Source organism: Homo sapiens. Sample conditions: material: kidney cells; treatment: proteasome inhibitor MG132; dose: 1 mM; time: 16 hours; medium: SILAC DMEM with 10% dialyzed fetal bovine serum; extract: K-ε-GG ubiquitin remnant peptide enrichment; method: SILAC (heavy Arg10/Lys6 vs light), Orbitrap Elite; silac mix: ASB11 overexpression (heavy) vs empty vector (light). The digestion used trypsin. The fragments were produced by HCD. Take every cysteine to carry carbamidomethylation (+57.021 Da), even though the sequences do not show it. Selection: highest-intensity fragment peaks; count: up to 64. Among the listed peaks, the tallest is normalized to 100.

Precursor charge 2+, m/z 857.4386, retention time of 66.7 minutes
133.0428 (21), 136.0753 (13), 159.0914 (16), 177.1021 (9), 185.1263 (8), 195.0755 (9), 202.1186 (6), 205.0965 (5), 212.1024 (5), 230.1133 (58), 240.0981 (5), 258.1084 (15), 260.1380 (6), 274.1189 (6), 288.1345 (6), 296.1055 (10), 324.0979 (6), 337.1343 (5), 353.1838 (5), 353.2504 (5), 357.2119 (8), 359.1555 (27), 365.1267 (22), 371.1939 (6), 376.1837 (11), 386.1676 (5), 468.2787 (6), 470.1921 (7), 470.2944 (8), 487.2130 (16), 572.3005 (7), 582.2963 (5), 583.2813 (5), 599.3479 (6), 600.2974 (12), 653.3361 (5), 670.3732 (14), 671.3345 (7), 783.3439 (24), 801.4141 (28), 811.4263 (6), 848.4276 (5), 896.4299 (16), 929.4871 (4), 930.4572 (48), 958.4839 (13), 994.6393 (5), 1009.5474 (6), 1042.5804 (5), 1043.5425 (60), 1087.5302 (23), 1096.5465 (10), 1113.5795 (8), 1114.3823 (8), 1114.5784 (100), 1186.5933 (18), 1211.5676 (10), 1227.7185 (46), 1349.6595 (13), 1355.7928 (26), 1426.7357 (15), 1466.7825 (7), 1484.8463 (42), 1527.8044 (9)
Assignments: y1 185.1263, a2 202.1186, b2-H2O 212.1024, b2 230.1133, internal-QE-H2O 240.0981, internal-QE 258.1084, internal-EQL-H2O 353.1838, y3 357.2119, b3 359.1555, internal-EQL 371.1939, internal-QEQ 386.1676, b4-NH3 470.1921, y4 470.2944, b4 487.2130, a5 572.3005, b5 600.2974, y6 670.3732, b6 671.3345, y7 801.4141, prec-H2O(2+) 848.4276, b8-NH3 896.4299, y8 930.4572, y9 1043.5425, y10 1114.5784
Interpretation: TQEQLALEMAELTAR[+10.0083] (confidence 0.99)
Formula: C65[13C]6H122N16[15N]4O26S
Calculated monoisotopic mass: 1712.8643 Da
Explained intensity: 50%
Bonds covered: 11 of 14
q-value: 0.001
Source protein: Moesin (MSN, P26038)
Position in protein: 413-427
Measured neutral mass: 1712.863 Da
Residues the ladder does not order: T1-Q2, A10-E11, T13-A14